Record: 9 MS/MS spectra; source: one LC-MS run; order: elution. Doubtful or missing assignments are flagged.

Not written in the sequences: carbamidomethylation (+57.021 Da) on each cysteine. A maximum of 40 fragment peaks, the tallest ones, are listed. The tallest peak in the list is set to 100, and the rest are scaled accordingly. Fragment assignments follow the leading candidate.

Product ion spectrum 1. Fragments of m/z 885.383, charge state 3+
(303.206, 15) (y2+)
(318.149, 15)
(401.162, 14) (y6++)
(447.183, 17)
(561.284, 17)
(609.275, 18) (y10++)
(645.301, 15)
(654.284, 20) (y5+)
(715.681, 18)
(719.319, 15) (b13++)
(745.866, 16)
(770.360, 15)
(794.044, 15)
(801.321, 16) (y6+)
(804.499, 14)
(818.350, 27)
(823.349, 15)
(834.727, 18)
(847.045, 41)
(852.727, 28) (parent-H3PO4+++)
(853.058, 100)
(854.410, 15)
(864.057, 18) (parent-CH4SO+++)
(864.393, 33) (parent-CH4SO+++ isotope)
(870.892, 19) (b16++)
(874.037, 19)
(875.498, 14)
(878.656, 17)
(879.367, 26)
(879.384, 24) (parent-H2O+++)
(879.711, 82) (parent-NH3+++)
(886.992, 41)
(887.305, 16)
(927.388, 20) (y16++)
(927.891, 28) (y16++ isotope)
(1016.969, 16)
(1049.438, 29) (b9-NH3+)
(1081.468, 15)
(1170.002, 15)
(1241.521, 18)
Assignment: STQIENQHQGAQDTSDLM[Oxidation]S[Phospho]PSKR (very low, 35%) / STQIENQHQGAQDTSDLM[Oxidation]SPS[Phospho]KR (very low, 20%)

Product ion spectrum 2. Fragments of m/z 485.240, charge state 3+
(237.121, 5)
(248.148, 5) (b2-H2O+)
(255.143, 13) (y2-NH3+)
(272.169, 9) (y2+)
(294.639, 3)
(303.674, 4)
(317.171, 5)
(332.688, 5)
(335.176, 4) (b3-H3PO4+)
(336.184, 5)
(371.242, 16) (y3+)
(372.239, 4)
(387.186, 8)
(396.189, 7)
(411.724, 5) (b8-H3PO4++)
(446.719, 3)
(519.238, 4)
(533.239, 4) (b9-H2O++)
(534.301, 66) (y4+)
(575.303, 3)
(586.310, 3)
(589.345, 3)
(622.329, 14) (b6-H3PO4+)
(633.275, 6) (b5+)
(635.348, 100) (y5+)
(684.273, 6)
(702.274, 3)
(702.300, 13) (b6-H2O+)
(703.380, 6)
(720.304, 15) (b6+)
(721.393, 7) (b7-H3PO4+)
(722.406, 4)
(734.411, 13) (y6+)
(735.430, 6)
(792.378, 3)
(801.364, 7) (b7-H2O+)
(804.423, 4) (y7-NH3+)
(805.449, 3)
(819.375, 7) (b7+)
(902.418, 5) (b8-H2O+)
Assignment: KHS[Phospho]LSSVTYVPR (fairly high, 90%) / KHSLS[Phospho]SVTYVPR (very low, 10%)

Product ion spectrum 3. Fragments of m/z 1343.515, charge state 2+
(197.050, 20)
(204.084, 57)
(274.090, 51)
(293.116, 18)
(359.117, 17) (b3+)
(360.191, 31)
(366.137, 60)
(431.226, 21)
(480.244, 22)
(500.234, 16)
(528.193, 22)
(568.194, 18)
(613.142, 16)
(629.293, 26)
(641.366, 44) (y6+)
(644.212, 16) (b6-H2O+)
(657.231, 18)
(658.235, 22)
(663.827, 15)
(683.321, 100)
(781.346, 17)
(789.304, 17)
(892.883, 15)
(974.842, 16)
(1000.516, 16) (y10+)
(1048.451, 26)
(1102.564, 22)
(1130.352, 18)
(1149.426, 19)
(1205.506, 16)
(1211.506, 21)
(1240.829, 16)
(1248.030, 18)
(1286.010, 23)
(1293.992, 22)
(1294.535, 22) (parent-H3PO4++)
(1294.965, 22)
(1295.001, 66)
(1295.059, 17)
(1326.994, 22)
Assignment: NDESSEQENNGDDAT[Phospho]ASSNPLAGQR (low, 40%) / NDESSEQENNGDDATAS[Phospho]SNPLAGQR (very low, 5%) / NDESSEQENNGDDATASS[Phospho]NPLAGQR (very low, 5%)

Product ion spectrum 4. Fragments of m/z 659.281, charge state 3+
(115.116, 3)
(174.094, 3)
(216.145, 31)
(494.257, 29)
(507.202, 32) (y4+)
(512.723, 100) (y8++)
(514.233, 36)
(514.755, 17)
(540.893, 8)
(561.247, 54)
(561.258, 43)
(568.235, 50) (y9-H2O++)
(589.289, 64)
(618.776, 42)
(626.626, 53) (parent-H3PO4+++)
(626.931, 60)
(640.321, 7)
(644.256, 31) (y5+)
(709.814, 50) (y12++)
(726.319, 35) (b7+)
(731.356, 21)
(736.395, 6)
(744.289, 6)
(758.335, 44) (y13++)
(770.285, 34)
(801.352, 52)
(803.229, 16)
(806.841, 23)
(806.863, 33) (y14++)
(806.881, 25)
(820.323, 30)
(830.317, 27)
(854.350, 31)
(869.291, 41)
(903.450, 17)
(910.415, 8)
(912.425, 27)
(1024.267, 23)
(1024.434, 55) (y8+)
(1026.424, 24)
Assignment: VPS[Phospho]PPPAPEPPWHCGDR (fairly high, 90%)

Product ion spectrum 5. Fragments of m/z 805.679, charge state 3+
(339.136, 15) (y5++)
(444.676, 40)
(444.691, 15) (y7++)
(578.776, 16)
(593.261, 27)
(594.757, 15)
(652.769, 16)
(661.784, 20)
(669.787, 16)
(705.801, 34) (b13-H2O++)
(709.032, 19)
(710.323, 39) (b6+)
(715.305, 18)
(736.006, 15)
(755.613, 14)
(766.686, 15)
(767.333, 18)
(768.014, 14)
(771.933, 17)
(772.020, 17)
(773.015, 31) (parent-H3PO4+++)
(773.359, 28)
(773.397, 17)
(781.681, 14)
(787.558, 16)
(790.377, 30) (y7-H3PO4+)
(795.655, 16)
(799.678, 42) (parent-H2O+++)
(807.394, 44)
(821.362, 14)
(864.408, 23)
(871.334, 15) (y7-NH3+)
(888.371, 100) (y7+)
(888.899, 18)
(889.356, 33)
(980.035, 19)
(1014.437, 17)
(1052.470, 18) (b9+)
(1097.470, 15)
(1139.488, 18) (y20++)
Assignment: HGTDLWIDNMSSAVPNHS[Phospho]PEK (fairly high, 90%)

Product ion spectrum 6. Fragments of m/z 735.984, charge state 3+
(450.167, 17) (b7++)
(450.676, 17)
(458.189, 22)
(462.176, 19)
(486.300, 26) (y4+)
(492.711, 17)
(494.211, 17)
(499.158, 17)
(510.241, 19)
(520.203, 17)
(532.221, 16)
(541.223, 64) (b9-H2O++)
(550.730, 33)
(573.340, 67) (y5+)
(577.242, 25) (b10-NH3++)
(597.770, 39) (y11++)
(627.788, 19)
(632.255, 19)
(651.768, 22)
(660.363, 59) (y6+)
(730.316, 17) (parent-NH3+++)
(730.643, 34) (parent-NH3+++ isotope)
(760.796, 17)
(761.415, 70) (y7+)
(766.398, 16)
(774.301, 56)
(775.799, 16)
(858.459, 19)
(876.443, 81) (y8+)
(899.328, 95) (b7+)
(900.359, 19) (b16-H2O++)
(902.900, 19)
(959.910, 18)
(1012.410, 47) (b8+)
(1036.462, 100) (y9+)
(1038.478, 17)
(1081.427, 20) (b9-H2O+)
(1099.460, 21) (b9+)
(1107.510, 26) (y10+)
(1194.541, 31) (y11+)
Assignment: TRS[Phospho]MDDLLSACDTSSPLTR (medium, 80%) / T[Phospho]RSMDDLLSACDTSSPLTR (very low, 15%)

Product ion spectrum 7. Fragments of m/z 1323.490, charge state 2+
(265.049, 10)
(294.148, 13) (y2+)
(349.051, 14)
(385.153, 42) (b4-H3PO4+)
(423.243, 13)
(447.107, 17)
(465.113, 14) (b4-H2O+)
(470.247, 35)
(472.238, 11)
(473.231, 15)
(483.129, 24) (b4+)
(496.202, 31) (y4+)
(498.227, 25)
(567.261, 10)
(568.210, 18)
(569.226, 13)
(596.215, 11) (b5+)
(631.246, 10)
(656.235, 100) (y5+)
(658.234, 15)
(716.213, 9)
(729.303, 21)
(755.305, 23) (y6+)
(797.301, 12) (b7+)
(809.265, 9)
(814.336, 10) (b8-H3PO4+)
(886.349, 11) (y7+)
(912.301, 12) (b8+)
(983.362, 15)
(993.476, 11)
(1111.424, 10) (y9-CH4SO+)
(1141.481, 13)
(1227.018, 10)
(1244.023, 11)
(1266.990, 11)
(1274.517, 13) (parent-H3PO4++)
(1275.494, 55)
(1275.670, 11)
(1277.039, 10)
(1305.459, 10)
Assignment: S[Phospho]PSMISNDSETLEECMVCSDM[Oxidation]K (fairly high, 85%) / SPS[Phospho]MISNDSETLEECMVCSDM[Oxidation]K (very low, 5%)

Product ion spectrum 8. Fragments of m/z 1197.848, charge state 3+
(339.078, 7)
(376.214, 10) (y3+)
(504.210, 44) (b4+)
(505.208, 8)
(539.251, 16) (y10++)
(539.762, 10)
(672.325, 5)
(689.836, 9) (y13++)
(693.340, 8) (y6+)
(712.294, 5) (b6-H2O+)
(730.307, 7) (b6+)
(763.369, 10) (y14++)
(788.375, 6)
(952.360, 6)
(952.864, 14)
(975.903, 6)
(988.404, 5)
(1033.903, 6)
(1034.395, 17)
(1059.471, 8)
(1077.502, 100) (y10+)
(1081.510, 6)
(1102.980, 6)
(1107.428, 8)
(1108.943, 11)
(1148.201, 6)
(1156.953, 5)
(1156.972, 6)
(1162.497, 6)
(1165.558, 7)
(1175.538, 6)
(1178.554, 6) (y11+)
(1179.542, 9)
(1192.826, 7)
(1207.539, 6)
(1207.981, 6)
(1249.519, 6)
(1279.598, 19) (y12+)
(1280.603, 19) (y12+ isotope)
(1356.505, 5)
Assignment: M[Oxidation]QDLPEES[Phospho]SLEYQQEYFVTTPGTETSETQK (very low, 30%) / M[Oxidation]QDLPEESS[Phospho]LEYQQEYFVTTPGTETSETQK (very low, 25%) / M[Oxidation]QDLPEESSLEY[Phospho]QQEYFVTTPGTETSETQK (very low, 20%) / M[Oxidation]QDLPEESSLEYQQEY[Phospho]FVTTPGTETSETQK (very low, 10%)

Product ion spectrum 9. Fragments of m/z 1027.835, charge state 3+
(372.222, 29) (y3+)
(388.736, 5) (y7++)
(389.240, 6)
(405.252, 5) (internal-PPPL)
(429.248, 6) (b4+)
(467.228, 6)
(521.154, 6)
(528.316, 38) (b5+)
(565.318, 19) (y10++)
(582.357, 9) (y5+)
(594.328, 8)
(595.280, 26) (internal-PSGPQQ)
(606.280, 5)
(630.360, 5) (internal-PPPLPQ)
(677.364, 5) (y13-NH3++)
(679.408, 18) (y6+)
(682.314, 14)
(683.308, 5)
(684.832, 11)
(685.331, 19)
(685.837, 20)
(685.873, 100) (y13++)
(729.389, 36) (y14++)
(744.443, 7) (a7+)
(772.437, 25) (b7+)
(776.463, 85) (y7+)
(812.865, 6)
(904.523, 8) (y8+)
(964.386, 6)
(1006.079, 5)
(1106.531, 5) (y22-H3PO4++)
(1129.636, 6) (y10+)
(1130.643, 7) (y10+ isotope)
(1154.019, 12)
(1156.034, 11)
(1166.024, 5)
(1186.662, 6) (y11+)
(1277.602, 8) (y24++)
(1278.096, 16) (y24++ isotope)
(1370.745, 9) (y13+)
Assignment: LFAPVPFPSGS[Phospho]TEDVSPSGPQQPPPLPQK (very low, 35%) / LFAPVPFPS[Phospho]GSTEDVSPSGPQQPPPLPQK (very low, 30%) / LFAPVPFPSGST[Phospho]EDVSPSGPQQPPPLPQK (very low, 15%) / LFAPVPFPSGSTEDVS[Phospho]PSGPQQPPPLPQK (very low, 10%)

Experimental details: Sample source (organism): Homo sapiens. Enzymatic digestion was performed using trypsin. The peptides were measured on autoflex.